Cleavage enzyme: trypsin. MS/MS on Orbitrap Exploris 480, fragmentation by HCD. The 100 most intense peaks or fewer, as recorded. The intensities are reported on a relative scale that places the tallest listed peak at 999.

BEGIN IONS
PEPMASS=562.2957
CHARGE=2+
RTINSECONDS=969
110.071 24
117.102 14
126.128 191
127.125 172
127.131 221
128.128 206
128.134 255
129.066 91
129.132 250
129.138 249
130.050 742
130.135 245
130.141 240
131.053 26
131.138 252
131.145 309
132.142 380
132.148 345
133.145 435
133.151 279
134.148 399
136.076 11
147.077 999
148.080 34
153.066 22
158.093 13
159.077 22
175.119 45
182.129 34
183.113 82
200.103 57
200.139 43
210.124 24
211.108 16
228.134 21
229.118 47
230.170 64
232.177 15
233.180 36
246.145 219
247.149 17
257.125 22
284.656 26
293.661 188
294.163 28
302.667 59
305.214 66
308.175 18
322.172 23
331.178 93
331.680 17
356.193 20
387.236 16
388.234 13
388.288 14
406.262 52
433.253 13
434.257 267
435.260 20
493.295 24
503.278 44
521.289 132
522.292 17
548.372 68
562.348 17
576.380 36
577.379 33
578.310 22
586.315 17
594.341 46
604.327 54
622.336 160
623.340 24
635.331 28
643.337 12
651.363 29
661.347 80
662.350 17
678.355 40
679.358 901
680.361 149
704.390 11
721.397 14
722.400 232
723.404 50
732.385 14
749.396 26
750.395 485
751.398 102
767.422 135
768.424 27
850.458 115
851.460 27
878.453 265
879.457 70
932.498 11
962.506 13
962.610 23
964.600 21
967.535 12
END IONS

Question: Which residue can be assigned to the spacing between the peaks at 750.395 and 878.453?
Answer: A difference of 128.058 is observed; it matches glutamine (Q), residue mass 128.059.

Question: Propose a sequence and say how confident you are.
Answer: [TMTpro]-ESTGAQVQ (confident)

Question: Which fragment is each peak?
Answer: 126.128 = reporter, 127.125 = reporter, 127.131 = reporter, 128.128 = reporter, 128.134 = reporter, 129.066 = y1-H2O+, 129.132 = reporter, 129.138 = reporter, 130.135 = reporter, 130.141 = reporter, 131.138 = reporter, 131.145 = reporter, 132.142 = reporter, 132.148 = reporter, 133.145 = reporter, 133.151 = reporter, 134.148 = reporter, 147.077 = y1+, 148.080 = y1+ iso1, 159.077 = TG internal, 200.103 = AQ internal, 228.134 = y2-H2O+, 229.118 = y2-NH3+, 246.145 = y2+, 247.149 = y2+ iso1, 257.125 = GAQ internal, 305.214 = whole tag, 356.193 = y3-H2O+, 406.262 = a1+, 434.257 = b1+, 435.260 = b1+ iso1, 493.295 = a2+, 503.278 = b2-H2O+, 521.289 = b2+, 522.292 = b2+ iso1, 594.341 = a3+, 604.327 = b3-H2O+, 622.336 = b3+, 623.340 = b3+ iso1, 651.363 = a4+, 661.347 = b4-H2O+, 662.350 = b4-H2O+ iso1, 679.358 = b4+, 680.361 = b4+ iso1, 722.400 = a5+, 723.404 = a5+ iso1, 732.385 = b5-H2O+, 750.395 = b5+, 751.398 = b5+ iso1, 850.458 = a6+, 851.460 = a6+ iso1, 878.453 = b6+, 879.457 = b6+ iso1

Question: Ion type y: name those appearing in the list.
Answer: y1 and y2.

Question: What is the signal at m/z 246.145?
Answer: The ion at m/z 246.145 is y2+, corresponding to the last 2 residues (VQ), charge 1+.